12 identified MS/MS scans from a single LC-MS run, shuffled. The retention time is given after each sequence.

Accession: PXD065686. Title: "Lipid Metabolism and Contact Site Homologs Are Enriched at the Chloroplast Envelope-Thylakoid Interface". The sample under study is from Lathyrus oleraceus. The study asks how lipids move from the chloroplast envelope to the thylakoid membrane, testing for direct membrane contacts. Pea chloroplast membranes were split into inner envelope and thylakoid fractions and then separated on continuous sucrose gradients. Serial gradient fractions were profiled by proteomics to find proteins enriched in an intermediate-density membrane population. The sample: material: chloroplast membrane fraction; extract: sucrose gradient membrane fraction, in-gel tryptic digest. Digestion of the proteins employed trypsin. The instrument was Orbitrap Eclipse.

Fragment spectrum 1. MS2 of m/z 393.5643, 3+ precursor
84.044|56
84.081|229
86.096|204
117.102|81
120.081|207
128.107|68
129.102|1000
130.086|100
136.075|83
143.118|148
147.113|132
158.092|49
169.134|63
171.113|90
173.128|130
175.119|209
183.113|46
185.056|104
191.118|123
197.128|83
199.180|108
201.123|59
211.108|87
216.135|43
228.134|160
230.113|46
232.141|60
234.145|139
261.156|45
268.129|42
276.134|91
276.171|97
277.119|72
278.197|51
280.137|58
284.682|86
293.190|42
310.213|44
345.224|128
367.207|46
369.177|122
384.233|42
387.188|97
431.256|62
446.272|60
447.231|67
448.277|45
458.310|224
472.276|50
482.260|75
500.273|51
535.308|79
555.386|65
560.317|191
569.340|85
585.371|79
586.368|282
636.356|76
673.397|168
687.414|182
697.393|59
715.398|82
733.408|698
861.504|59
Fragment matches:
| m/z | ion |
|---|---|
| 147.113 | y(1) +K |
| 234.145 | y(2) +S |
| 448.277 | y(4) +TI |
| 535.308 | y(5) +S |
| 636.356 | y(6) +T |
| 733.408 | y(7) +P |
| 367.207 | y(7) 2+ |
| 861.504 | y(8) +K |
| 431.256 | y(8) 2+ |
| 171.113 | b(2) +VA |
| 446.272 | b(4) +FK |
| 129.102 | y(1)-H2O |
| 130.086 | y(1)-NH3 |
| 216.135 | y(2)-H2O |
| 715.398 | y(7)-H2O |
| 143.118 | a(2) |
| 387.188 | PTST internal |
| 500.273 | PTSTI internal |
| 84.081 | immonium K-NH3 |
| 86.096 | immonium L/I |
| 120.081 | immonium F |
Matches: {"VAFKPTSTISK": "high, 99%"}
RT: 26.1 min

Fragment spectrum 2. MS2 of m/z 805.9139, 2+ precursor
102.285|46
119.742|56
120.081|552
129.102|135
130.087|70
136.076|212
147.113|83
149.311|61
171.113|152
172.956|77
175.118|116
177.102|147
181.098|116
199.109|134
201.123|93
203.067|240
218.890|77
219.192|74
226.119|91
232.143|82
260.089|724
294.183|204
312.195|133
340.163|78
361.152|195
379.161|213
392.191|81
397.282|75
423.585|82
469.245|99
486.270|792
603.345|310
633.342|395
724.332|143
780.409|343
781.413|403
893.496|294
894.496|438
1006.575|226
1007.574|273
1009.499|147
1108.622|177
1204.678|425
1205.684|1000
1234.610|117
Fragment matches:
| m/z | ion |
|---|---|
| 147.113 | y(1) +K |
| 486.270 | y(5) |
| 633.342 | y(6) +F |
| 780.409 | y(7) +F |
| 893.496 | y(8) +L |
| 1006.575 | y(9) +L |
| 1204.678 | y(11) +PT |
| 203.067 | b(2) +SD |
| 260.089 | b(3) +G |
| 129.102 | y(1)-H2O |
| 130.087 | y(1)-NH3 |
| 469.245 | y(5)-NH3 |
| 171.113 | PT-CO internal |
| 181.098 | PT-H2O internal |
| 199.109 | PT internal |
| 226.119 | PAG internal |
| 294.183 | PTL-H2O internal |
| 312.195 | PTL internal |
| 340.163 | PAGN internal |
| 120.081 | immonium F |
| 1007.574 | y(9) M+1 |
Matches: {"SDGFPTLLFFPAGNK": "high, 99%"}
RT: 106.3 min

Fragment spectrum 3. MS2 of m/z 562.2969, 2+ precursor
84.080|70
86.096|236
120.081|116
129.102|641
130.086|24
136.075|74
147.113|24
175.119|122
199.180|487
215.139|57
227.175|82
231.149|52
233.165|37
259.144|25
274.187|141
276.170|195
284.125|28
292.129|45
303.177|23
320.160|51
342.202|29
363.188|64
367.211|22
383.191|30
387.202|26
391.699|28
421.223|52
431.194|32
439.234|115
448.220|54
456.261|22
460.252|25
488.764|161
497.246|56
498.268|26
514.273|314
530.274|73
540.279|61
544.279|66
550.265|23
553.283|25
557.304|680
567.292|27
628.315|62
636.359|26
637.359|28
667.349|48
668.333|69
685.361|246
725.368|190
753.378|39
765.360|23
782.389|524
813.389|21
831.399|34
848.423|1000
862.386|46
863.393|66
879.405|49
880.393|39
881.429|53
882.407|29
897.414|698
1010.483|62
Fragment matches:
| m/z | ion |
|---|---|
| 175.119 | y(1) +R |
| 274.187 | y(2) +V |
| 460.252 | y(4) +GE |
| 557.304 | y(5) +P |
| 685.361 | y(6) +Q |
| 848.423 | y(7) +Y |
| 488.764 | y(8) 2+ +K |
| 276.170 | b(2) +FK |
| 439.234 | b(3) +Y |
| 567.292 | b(4) +Q |
| 540.279 | y(5)-NH3 |
| 667.349 | y(6)-H2O |
| 668.333 | y(6)-NH3 |
| 831.399 | y(7)-NH3 |
| 259.144 | b(2)-NH3 |
| 421.223 | b(3)-H2O |
| 550.265 | b(4)-NH3 |
| 284.125 | PGE internal |
| 292.129 | YQ internal |
| 383.191 | PGEV internal |
| 84.080 | immonium K-NH3 |
| 120.081 | immonium F |
| 136.075 | immonium Y |
Matches: {"FKYQPGEVR": "high, 99%"}
RT: 22.4 min

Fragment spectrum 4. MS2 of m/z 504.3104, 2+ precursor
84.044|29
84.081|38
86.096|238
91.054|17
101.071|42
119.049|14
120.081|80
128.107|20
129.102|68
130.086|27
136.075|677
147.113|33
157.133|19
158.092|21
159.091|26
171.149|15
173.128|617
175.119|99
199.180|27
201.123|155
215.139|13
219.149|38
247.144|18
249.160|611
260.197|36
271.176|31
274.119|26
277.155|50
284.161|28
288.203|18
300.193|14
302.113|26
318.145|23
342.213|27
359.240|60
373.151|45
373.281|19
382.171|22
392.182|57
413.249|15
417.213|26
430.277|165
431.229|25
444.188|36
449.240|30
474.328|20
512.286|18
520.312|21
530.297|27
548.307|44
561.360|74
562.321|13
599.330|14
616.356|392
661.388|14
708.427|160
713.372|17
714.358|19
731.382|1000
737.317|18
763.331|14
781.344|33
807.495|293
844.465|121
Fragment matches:
| m/z | ion |
|---|---|
| 147.113 | y(1) +K |
| 260.197 | y(2) +I |
| 373.281 | y(3) +L |
| 474.328 | y(4) +T |
| 561.360 | y(5) +S |
| 708.427 | y(6) +F |
| 807.495 | y(7) +V |
| 201.123 | b(2) +TV |
| 300.193 | b(3) +V |
| 129.102 | y(1)-H2O |
| 130.086 | y(1)-NH3 |
| 173.128 | a(2) |
| 449.240 | FSTL internal |
| 84.081 | immonium K-NH3 |
| 86.096 | immonium L/I |
| 120.081 | immonium F |
Matches: {"TVVFSTLIK": "high, 99%"}
Apparently also in the isolation window: YIDWAALR, 2+, precursor 504.27. Ions: y(1) 175.119, b(2) 277.155, y(2) 288.203, y(3) 359.240, b(3) 392.182, y(4) 430.277, y(5) 616.356, y(6) 731.382, y(7) 844.465
RT: 71.9 min

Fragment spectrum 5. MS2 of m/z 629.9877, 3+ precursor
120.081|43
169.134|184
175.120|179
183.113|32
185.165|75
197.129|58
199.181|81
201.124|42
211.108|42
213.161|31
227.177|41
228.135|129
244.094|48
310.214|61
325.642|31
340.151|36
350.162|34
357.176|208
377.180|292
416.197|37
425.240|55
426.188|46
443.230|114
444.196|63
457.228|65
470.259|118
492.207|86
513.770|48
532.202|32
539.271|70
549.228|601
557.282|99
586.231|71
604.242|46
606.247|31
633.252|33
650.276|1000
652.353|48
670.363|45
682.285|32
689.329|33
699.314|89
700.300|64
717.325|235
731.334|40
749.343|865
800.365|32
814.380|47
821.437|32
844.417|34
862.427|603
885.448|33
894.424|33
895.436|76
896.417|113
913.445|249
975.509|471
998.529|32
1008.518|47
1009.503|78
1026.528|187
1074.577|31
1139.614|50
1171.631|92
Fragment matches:
| m/z | ion |
|---|---|
| 175.120 | y(1) +R |
| 377.180 | y(3) +SD |
| 492.207 | y(4) +D |
| 549.228 | y(5) +G |
| 650.276 | y(6) +T |
| 325.642 | y(6) 2+ |
| 749.343 | y(7) +V |
| 862.427 | y(8) +I |
| 975.509 | y(9) +L |
| 1074.577 | y(10) +V |
| 1171.631 | y(11) +P |
| 228.135 | b(2) +LN |
| 357.176 | b(3) +E |
| 470.259 | b(4) +I |
| 717.325 | b(6) +SC[Carbamidomethyl] |
| 814.380 | b(7) +P |
| 913.445 | b(8) +V |
| 1026.528 | b(9) +L |
| 1139.614 | b(10) +I |
| 532.202 | y(5)-NH3 |
| 633.252 | y(6)-NH3 |
| 731.334 | y(7)-H2O |
| 844.417 | y(8)-H2O |
| 211.108 | b(2)-NH3 |
| 340.151 | b(3)-NH3 |
| 699.314 | b(6)-H2O |
| 700.300 | b(6)-NH3 |
| 895.436 | b(8)-H2O |
| 896.417 | b(8)-NH3 |
| 1008.518 | b(9)-H2O |
| 1009.503 | b(9)-NH3 |
| 689.329 | a(6) |
| 885.448 | a(8) |
| 998.529 | a(9) |
| 169.134 | PV-CO internal |
| 183.113 | IS-H2O internal |
| 185.165 | VL-CO internal |
| 197.129 | PV internal |
| 199.181 | LI-CO internal |
| 201.124 | IS internal |
| 213.161 | VL internal |
| 227.177 | LI internal |
| 244.094 | NE internal |
| 310.214 | PVL internal |
Matches: {"LNEISC[Carbamidomethyl]PVLIVTGDSDR": "high, 99%"}
RT: 81.2 min

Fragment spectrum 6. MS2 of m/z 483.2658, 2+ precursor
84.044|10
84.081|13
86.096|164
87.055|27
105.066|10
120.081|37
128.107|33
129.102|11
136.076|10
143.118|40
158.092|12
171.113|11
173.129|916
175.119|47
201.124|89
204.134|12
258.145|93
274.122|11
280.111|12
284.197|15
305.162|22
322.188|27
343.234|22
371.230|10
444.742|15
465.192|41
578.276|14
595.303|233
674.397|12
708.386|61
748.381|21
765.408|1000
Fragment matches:
| m/z | ion |
|---|---|
| 175.119 | y(1) +R |
| 322.188 | y(2) +F |
| 595.303 | y(4) +LC[Carbamidomethyl] |
| 708.386 | y(5) +L |
| 765.408 | y(6) +G |
| 201.124 | b(2) +SI |
| 258.145 | b(3) +G |
| 371.230 | b(4) +L |
| 158.092 | y(1)-NH3 |
| 305.162 | y(2)-NH3 |
| 465.192 | y(3)-NH3 |
| 578.276 | y(4)-NH3 |
| 748.381 | y(6)-NH3 |
| 173.129 | a(2) |
| 343.234 | a(4) |
| 143.118 | IG-CO internal |
| 171.113 | IG internal |
| 274.122 | LC[Carbamidomethyl] internal |
| 284.197 | IGL internal |
| 86.096 | immonium L/I |
| 120.081 | immonium F |
Matches: {"SIGLLC[Carbamidomethyl]FR": "high, 99%"}
RT: 76.3 min

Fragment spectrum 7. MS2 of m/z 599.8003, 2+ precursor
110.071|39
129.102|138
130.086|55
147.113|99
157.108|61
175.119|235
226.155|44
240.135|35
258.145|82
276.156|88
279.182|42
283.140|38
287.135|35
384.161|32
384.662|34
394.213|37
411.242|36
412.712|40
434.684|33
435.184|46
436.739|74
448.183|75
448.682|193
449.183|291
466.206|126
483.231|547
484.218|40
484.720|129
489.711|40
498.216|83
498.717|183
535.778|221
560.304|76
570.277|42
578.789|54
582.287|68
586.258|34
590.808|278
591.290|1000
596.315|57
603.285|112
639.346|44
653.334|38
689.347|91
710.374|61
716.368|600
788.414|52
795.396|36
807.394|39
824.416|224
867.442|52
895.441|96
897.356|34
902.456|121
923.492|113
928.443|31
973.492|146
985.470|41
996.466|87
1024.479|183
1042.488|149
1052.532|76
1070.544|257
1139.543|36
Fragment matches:
| m/z | ion |
|---|---|
| 175.119 | y(1) +R |
| 603.285 | y(7) |
| 716.368 | y(8) +I |
| 928.443 | y(10) +PD |
| 985.470 | y(11) +G |
| 1042.488 | y(12) +G |
| 483.231 | b(5) |
| 596.315 | b(6) +I |
| 653.334 | b(7) +G |
| 895.441 | b(11) |
| 1024.479 | b(12) +E |
| 157.108 | y(1)-H2O |
| 287.135 | y(2)-NH3 |
| 586.258 | y(7)-NH3 |
| 484.720 | y(11)-NH3 2+ |
| 466.206 | b(5)-NH3 |
| 867.442 | a(11) |
| 591.290 | prec-NH3 2+ |
Matches: {"RGGPDIGGGGAER": "high, 99%"}
RT: 13.5 min

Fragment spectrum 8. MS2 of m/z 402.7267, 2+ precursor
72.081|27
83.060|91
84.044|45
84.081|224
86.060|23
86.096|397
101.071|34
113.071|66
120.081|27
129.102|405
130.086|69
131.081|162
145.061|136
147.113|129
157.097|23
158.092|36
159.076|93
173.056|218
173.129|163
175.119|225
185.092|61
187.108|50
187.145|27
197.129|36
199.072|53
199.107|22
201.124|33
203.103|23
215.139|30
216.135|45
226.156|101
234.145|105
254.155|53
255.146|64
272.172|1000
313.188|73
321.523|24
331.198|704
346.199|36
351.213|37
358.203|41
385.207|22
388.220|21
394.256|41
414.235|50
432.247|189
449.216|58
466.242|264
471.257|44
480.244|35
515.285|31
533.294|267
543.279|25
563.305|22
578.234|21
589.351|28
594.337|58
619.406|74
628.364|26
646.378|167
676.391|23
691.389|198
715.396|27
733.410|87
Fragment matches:
| m/z | ion |
|---|---|
| 147.113 | y(1) +K |
| 234.145 | y(2) +S |
| 331.198 | y(3) +P |
| 432.247 | y(4) +T |
| 533.294 | y(5) +T |
| 646.378 | y(6) +L |
| 733.410 | y(7) +S |
| 159.076 | b(2) +AS |
| 129.102 | y(1)-H2O |
| 130.086 | y(1)-NH3 |
| 216.135 | y(2)-H2O |
| 313.188 | y(3)-H2O |
| 414.235 | y(4)-H2O |
| 515.285 | y(5)-H2O |
| 628.364 | y(6)-H2O |
| 715.396 | y(7)-H2O |
| 358.203 | y(7)-H2O 2+ |
| 131.081 | a(2) |
| 84.081 | immonium K-NH3 |
| 86.096 | immonium L/I |
Matches: {"ASLTTPSK": "high, 99%"}
RT: 14.3 min

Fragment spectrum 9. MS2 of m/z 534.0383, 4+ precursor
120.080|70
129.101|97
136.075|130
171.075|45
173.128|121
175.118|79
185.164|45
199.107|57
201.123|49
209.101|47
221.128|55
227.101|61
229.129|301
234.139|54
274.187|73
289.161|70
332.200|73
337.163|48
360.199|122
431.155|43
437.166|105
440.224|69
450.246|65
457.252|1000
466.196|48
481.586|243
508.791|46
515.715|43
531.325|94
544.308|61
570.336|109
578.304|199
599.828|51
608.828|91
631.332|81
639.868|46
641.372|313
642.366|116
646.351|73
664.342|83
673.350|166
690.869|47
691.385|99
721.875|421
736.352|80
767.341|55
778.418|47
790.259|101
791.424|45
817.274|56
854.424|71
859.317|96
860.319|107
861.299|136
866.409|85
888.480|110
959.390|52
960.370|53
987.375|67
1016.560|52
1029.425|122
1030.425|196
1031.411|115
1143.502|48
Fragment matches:
| m/z | ion |
|---|---|
| 175.118 | y(1) +R |
| 274.187 | y(2) +V |
| 531.325 | y(4) +KE |
| 646.351 | y(5) +D |
| 888.480 | y(7) +EL |
| 508.791 | y(8) 2+ +K |
| 544.308 | y(9) 2+ +A |
| 608.828 | y(10) 2+ +E |
| 673.350 | y(11) 2+ +E |
| 721.875 | y(12) 2+ +P |
| 481.586 | y(12) 3+ |
| 778.418 | y(13) 2+ +L |
| 631.332 | y(16) 3+ +HAQ |
| 450.246 | b(4) |
| 578.304 | b(5) +Q |
| 691.385 | b(6) +L |
| 599.828 | y(10)-H2O 2+ |
| 664.342 | y(11)-H2O 2+ |
| 337.163 | QHA internal |
Matches: {"LQHAQLPEEAKELDKEVR": "high, 99%"}
RT: 48.0 min

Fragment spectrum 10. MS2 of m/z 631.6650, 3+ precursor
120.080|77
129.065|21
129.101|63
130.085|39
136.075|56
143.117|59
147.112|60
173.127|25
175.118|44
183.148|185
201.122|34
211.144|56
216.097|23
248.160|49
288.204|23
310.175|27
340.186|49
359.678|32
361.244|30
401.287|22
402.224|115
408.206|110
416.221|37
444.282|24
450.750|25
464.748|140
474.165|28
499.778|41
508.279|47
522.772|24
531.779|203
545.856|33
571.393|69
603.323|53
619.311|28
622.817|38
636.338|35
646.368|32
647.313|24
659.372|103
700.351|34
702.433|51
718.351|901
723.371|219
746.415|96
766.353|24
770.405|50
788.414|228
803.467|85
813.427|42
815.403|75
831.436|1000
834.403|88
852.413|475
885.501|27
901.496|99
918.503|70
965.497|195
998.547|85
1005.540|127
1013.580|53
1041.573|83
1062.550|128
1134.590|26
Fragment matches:
| m/z | ion |
|---|---|
| 147.112 | y(1) +K |
| 248.160 | y(2) +T |
| 361.244 | y(3) +L |
| 508.279 | y(4) +M[Oxidation] |
| 636.338 | y(5) +Q |
| 723.371 | y(6) +S |
| 852.413 | y(7) +E |
| 965.497 | y(8) +I |
| 1062.550 | y(9) +P |
| 531.779 | y(9) 2+ |
| 603.323 | b(5) |
| 718.351 | b(6) +D |
| 359.678 | b(6) 2+ |
| 831.436 | b(7) +L |
| 416.221 | b(7) 2+ |
| 464.748 | b(8) 2+ +P |
| 1041.573 | b(9) +I |
| 129.101 | y(1)-H2O |
| 130.085 | y(1)-NH3 |
| 444.282 | y(4)-CH4SO |
| 619.311 | y(5)-NH3 |
| 659.372 | y(6)-CH4SO |
| 788.414 | y(7)-CH4SO |
| 834.403 | y(7)-H2O |
| 901.496 | y(8)-CH4SO |
| 998.547 | y(9)-CH4SO |
| 499.778 | y(9)-CH4SO 2+ |
| 522.772 | y(9)-H2O 2+ |
| 813.427 | b(7)-H2O |
| 1013.580 | a(9) |
| 183.148 | LP-CO internal |
| 211.144 | LP internal |
| 216.097 | SQ internal |
| 340.186 | PIE internal |
| 120.080 | immonium F |
Matches: {"AFRVEDLPIESQM[Oxidation]LTK": "high, 99%"}
RT: 73.6 min

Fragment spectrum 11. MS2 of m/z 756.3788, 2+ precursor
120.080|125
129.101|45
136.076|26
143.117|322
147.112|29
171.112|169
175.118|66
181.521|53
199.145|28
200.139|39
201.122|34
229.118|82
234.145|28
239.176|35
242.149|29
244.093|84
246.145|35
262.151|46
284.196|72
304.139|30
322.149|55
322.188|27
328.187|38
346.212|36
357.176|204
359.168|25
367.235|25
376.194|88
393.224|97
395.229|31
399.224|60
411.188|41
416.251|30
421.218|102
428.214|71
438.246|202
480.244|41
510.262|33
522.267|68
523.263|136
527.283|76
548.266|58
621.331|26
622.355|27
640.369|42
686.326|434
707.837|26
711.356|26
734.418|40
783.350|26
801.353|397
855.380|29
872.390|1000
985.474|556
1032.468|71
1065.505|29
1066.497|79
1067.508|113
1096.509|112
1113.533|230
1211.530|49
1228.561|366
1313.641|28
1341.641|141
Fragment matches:
| m/z | ion |
|---|---|
| 175.118 | y(1) +R |
| 262.151 | y(2) +S |
| 376.194 | y(3) +N |
| 523.263 | y(4) +F |
| 686.326 | y(5) +Y |
| 801.353 | y(6) +D |
| 872.390 | y(7) +A |
| 985.474 | y(8) +L |
| 1113.533 | y(9) +Q |
| 1228.561 | y(10) +D |
| 1341.641 | y(11) +L |
| 171.112 | b(2) +AV |
| 284.196 | b(3) +L |
| 399.224 | b(4) +D |
| 527.283 | b(5) +Q |
| 640.369 | b(6) +L |
| 359.168 | y(3)-NH3 |
| 783.350 | y(6)-H2O |
| 1096.509 | y(9)-NH3 |
| 548.266 | y(9)-H2O 2+ |
| 1211.530 | y(10)-NH3 |
| 510.262 | b(5)-NH3 |
| 622.355 | b(6)-H2O |
| 143.117 | a(2) |
| 201.122 | LD-CO internal |
| 229.118 | LD internal |
| 242.149 | QL internal |
| 244.093 | DQ internal |
| 328.187 | VLD internal |
| 357.176 | LDQ internal |
| 428.214 | DQLA internal |
| 120.080 | immonium F |
| 136.076 | immonium Y |
Matches: {"AVLDQLADYFNSR": "high, 99%"}
RT: 95.7 min

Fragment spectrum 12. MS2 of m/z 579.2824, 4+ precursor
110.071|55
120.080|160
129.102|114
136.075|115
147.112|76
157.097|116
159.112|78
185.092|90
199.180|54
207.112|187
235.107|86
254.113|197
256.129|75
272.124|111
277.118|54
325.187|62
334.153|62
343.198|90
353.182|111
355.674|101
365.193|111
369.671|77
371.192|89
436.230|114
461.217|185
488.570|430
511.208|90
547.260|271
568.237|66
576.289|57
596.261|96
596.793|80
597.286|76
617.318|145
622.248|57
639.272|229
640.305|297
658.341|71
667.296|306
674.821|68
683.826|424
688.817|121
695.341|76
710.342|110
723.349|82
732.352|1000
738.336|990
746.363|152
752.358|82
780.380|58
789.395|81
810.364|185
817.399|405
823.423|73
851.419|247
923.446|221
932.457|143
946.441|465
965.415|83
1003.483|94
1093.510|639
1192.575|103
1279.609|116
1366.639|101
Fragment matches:
| m/z | ion |
|---|---|
| 147.112 | y(1) +K |
| 461.217 | y(4) +PGC[Carbamidomethyl] |
| 617.318 | y(5) +R |
| 746.363 | y(6) +E |
| 817.399 | y(7) +A |
| 946.441 | y(8) +E |
| 1093.510 | y(9) +F |
| 547.260 | y(9) 2+ |
| 1192.575 | y(10) +V |
| 596.793 | y(10) 2+ |
| 1279.609 | y(11) +S |
| 640.305 | y(11) 2+ |
| 1366.639 | y(12) +S |
| 683.826 | y(12) 2+ |
| 732.352 | y(13) 2+ +P |
| 488.570 | y(13) 3+ |
| 365.193 | b(3) +VQH |
| 436.230 | b(4) +A |
| 596.261 | b(5) +C[Carbamidomethyl] |
| 667.296 | b(6) +A |
| 334.153 | b(6) 2+ |
| 738.336 | b(7) +A |
| 369.671 | b(7) 2+ |
| 851.419 | b(8) +L |
| 129.102 | y(1)-H2O |
| 674.821 | y(12)-H2O 2+ |
| 780.380 | y(14)-NH3 2+ |
| 710.342 | a(7) |
| 823.423 | a(8) |
| 157.097 | PS-CO internal |
| 185.092 | PS internal |
| 254.113 | PSS-H2O internal |
| 272.124 | PSS internal |
| 277.118 | FE internal |
| 371.192 | PSSV internal |
| 110.071 | immonium H |
| 120.080 | immonium F |
Matches: {"VQHAC[Carbamidomethyl]AALPSSVFEAERPGC[Carbamidomethyl]K": "high, 99%"}
RT: 52.1 min